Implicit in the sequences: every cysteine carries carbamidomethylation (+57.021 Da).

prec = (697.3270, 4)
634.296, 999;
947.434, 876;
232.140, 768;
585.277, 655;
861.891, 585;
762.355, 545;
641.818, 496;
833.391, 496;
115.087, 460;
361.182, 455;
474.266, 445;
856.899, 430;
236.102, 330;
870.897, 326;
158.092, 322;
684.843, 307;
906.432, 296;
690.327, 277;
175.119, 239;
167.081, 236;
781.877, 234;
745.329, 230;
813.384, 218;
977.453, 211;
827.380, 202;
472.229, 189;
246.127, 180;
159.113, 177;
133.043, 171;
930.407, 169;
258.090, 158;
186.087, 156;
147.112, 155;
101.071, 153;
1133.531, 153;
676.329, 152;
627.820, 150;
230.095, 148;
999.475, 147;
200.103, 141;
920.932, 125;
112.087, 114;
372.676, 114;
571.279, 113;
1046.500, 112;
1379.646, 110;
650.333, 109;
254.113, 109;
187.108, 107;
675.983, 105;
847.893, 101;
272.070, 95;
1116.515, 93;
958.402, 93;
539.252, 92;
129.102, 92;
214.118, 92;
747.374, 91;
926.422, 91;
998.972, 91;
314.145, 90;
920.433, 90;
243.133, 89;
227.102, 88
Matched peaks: 175.119 y1 +R; 232.140 y2 +G; 361.182 y3 +E; 474.266 y4 +I; 634.296 y5 +C; 762.355 y6 +Q; 833.391 y7 +A; 947.434 y8 +N; 1046.500 y9 +V; 1133.531 y10 +S; 243.133 b2 +IE; 472.229 b7++; 585.277 b9++ +PE; 641.818 b10++ +L; 827.380 b13++ +NPC; 870.897 b14++ +S; 920.433 b15++ +V; 977.453 b16++ +N; 158.092 y1-NH3; 745.329 y6-NH3; 372.676 y6-H2O++; 930.407 y8-NH3; 1116.515 y10-NH3; 926.422 b7-NH3; 1379.646 b11-NH3; 690.327 b11-NH3++; 861.891 b14-H2O++; 159.113 int(SV-CO); 186.087 int(NA); 187.108 int(SV); 200.103 int(AQ); 214.118 int(VN); 227.102 int(PE); 230.095 int(PC-CO); 258.090 int(PC); 314.145 int(NAQ); 101.071 immonium Q; 112.087 immonium R-NH3; 133.043 immonium C(cam); 920.932 b15++ isotope
Top hit: IERNCRNPELNPCSVNAQCIEGR, confident
Monoisotopic mass: 2785.2807 Da; Precursor error: -0.6 ppm; Share of listed intensity explained: 72%; Backbone bonds with an ion: 14 of 22; Source protein: Thrombospondin-4 (THBS4, F7E0P3); Neutral mass: 2785.279 Da; Order not shown by the fragments: I1-E2, R3-N7, P8-E9, N11-C13

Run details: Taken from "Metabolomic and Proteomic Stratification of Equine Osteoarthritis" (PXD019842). The sample was sourced from Equus caballus. The sample: material: synovial fluid; extract: ProteoMiner depleted. Proteins were digested with trypsin. Acquisition instrument: Q Exactive.